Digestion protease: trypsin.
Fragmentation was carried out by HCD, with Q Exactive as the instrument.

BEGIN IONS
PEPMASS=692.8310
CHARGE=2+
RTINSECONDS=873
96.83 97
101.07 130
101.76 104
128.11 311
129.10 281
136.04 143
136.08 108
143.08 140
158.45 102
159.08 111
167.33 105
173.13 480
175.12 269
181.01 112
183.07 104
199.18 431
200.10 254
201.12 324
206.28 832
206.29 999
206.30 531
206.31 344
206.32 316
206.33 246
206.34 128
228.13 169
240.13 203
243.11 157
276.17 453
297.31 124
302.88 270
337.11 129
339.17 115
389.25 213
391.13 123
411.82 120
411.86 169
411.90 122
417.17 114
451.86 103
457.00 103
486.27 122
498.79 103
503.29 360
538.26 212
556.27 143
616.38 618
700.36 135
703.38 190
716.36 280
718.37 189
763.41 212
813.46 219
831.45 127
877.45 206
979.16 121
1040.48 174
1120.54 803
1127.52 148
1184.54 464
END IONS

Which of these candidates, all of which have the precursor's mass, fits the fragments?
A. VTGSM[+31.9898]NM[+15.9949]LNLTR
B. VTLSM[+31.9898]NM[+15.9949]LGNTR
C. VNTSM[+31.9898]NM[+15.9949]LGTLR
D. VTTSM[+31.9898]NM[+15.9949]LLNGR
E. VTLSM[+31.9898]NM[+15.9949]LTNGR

Option A.

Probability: 90%
Fragment assignments: 173.13 a2 | 175.12 y1 | 201.12 b2 | 240.13 b3-H2O | 276.17 y2 | 389.25 y3 | 486.27 y4-NH3 | 503.29 y4 | 616.38 y5 | 763.41 y6 | 813.46 y7-CH4SO | 877.45 y7 | 1040.48 y8 | 1120.54 y10-CH4SO | 1127.52 y9 | 1184.54 y10